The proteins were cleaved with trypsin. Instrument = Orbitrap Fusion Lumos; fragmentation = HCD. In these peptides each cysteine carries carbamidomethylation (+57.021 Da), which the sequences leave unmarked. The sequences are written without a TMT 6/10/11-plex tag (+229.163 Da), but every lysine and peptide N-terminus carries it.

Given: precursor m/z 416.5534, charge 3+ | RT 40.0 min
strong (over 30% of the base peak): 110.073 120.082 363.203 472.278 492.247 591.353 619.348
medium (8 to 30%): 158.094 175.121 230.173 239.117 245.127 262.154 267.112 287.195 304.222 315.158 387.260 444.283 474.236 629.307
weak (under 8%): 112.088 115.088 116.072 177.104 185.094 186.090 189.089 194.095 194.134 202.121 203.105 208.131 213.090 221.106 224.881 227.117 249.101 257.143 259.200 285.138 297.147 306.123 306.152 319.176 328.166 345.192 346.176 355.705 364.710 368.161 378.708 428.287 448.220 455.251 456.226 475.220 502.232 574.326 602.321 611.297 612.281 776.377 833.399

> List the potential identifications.
1. GQGFHETSR: firm

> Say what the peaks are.
b3: 472.28
H immonium: 110.07
a4: 591.35
y4: 492.25
F immonium: 120.08
b4: 619.35
y3: 363.20
y1: 175.12
y5: 629.31
a3: 444.28
y4-H2O: 474.24
y5^2: 315.16
a2: 387.26
b1: 287.20
int(HE): 267.11
y2-NH3: 245.13
y1-NH3: 158.09
intact tag: 230.17
y2: 262.15
int(HE-CO): 239.12
y7: 833.40
y3-NH3: 346.18
int(HE-H2O): 249.10
y3-H2O: 345.19
b3-NH3: 455.25
b5^2: 378.71
y4-NH3: 475.22
int(FH): 285.14
a1: 259.20
y6: 776.38
int(TS): 189.09
y5-NH3: 612.28
y5-H2O: 611.30
R-NH3 immonium: 112.09
int(HET): 368.16
int(FH-CO): 257.14
int(QG): 186.09
b4-NH3: 602.32
y5-H2O^2: 306.15

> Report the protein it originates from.
Adenosylcobinamide-GDP ribazoletransferase (cobS, Q24VN7), residues 170 to 178.

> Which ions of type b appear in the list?
b1, b3, b4 and b5.

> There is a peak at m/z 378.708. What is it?
The peak at m/z 378.708 comes from b5^2, that is, the first 5 residues (GQGFH), charge 2+.